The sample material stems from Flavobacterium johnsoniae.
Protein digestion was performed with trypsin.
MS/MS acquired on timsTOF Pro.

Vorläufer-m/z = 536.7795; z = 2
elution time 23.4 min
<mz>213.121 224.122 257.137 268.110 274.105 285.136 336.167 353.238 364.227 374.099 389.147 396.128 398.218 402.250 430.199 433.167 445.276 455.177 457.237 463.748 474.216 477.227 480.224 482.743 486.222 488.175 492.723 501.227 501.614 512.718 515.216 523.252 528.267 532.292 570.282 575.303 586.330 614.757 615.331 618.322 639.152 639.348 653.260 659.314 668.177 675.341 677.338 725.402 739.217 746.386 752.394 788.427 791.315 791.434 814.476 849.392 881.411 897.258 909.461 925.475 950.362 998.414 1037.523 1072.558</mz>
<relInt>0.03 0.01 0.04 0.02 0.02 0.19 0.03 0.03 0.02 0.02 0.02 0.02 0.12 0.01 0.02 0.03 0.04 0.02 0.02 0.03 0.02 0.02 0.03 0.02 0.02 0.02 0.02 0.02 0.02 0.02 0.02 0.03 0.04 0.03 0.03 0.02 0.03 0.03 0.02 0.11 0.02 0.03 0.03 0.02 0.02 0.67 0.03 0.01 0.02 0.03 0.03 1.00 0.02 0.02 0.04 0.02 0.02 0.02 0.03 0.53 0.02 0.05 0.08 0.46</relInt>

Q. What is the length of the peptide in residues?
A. Residues: 9.

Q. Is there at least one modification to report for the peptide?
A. None.

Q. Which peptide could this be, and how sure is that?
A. FHIGSENIR
ID confidence: 0.99

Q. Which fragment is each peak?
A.
* 788.427 = y7
* 675.341 = y6
* 925.475 = y8
* 1072.558 = prec
* 285.136 = b2
* 398.218 = b3
* 618.322 = y5
* 528.267 = prec-NH3++
* 257.137 = a2
* 336.167 = b6++
* 274.105 = internal-GSE
* 881.411 = b8-NH3
* 402.250 = y3

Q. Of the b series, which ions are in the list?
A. b2, b3 and b6.

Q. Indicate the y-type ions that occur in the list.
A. y3, y5, y6, y7 and y8.